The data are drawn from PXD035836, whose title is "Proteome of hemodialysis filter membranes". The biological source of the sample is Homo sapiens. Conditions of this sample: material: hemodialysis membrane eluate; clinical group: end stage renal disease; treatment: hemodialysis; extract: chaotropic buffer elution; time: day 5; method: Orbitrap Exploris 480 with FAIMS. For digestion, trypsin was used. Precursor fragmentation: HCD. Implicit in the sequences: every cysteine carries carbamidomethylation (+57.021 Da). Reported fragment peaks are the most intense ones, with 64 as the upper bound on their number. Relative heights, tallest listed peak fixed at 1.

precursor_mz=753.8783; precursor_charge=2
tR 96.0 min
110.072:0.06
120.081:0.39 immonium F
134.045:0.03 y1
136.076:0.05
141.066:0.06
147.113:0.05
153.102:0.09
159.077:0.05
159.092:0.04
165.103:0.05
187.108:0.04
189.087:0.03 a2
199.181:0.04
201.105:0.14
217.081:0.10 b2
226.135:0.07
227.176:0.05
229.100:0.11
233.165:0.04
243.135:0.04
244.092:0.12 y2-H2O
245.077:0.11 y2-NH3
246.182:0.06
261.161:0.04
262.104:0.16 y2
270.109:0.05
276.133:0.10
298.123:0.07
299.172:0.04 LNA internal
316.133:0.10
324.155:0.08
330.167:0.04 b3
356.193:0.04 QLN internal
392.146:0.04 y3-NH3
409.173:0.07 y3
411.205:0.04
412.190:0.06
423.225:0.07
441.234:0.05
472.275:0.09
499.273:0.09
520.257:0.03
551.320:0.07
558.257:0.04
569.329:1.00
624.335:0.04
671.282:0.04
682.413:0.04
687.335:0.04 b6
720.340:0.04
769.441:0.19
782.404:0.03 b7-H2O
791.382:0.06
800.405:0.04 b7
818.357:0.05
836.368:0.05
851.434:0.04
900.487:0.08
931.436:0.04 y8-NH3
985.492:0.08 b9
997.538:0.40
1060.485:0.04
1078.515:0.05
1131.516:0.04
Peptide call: SELTQQLNALFQD (very high, 99%)
Modifications: none
Elemental formula: C65H103N17O24
Theoretical neutral mass: 1505.7362 Da
Intensity explained: 25%
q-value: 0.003
Species: Homo sapiens
Precursor neutral mass: 1505.742 Da